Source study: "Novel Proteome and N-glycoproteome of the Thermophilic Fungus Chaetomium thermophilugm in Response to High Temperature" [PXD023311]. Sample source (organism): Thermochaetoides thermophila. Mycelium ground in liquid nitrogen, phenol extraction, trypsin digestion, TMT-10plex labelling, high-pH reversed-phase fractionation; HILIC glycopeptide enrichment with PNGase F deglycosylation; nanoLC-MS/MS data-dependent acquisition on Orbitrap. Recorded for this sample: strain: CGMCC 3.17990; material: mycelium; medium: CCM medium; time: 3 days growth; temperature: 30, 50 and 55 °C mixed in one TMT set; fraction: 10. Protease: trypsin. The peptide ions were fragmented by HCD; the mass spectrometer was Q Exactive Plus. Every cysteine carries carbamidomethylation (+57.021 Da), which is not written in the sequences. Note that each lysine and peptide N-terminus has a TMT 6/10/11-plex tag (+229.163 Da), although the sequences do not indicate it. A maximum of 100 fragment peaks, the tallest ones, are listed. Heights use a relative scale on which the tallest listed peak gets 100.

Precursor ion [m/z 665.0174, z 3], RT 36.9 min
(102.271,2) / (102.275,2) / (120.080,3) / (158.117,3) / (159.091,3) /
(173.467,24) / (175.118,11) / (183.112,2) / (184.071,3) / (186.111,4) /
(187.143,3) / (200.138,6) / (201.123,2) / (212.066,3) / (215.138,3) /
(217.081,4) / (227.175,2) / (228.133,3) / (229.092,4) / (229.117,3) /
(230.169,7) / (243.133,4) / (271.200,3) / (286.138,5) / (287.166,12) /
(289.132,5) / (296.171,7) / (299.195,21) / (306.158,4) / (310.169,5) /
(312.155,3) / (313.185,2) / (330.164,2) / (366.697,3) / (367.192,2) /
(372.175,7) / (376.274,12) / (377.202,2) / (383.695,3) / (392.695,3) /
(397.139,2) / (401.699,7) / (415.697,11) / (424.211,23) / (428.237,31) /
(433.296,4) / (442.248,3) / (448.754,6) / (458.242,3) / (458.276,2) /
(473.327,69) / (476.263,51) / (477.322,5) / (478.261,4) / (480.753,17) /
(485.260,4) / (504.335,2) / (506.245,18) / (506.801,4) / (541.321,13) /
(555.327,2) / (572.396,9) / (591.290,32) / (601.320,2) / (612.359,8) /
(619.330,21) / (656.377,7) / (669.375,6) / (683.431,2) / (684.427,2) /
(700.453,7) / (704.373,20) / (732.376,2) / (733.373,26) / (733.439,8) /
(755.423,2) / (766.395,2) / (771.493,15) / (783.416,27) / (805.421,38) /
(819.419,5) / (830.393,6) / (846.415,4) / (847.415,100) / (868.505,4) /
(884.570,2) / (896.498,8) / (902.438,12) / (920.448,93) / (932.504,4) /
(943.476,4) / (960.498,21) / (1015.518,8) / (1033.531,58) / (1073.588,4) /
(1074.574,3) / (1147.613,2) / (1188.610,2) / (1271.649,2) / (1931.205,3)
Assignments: 175.118 -> y1 +R, 306.158 -> y2 +M, 476.263 -> y4 +GL, 591.290 -> y5 +D, 704.373 -> y6 +I, 805.421 -> y7 +T, 920.448 -> y8 +D, 1033.531 -> y9 +L, 377.202 -> b1 +M[+15.9949], 506.245 -> b2 +E, 619.330 -> b3 +L, 733.373 -> b4 +N, 847.415 -> b5 +N, 960.498 -> b6 +L, 1073.588 -> b7 +L, 1188.610 -> b8 +D, 289.132 -> y2-NH3, 902.438 -> y8-H2O, 1015.518 -> y9-H2O, 442.248 -> b2-CH4SO, 601.320 -> b3-H2O, 669.375 -> b4-CH4SO, 783.416 -> b5-CH4SO, 830.393 -> b5-NH3, 896.498 -> b6-CH4SO, 943.476 -> b6-NH3, 1271.649 -> b9-H2O, 819.419 -> a5, 932.504 -> a6, 187.143 -> internal TI-CO, 200.138 -> internal LN-CO, 201.123 -> internal LD-CO, 215.138 -> internal TI, 217.081 -> internal DT, 227.175 -> internal LL, 228.133 -> internal LN, 229.092 -> internal NN, 229.117 -> internal LD, 243.133 -> internal EL, 286.138 -> internal IDG, 312.155 -> internal LDT-H2O, 330.164 -> internal LDT, 230.169 -> whole tag
Ranked matches:
- M[+15.9949]ELNNLLDTIDGLMR, 90%
Precursor error: +4.1 ppm; Share of listed intensity explained: 61%; Bond coverage: 13 of 14; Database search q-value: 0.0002; Protein match: EDC4-like protein pdc1 beta-propeller domain-containing protein (CTHT_0007720, G0RYS4); Neutral mass: 1992.030 Da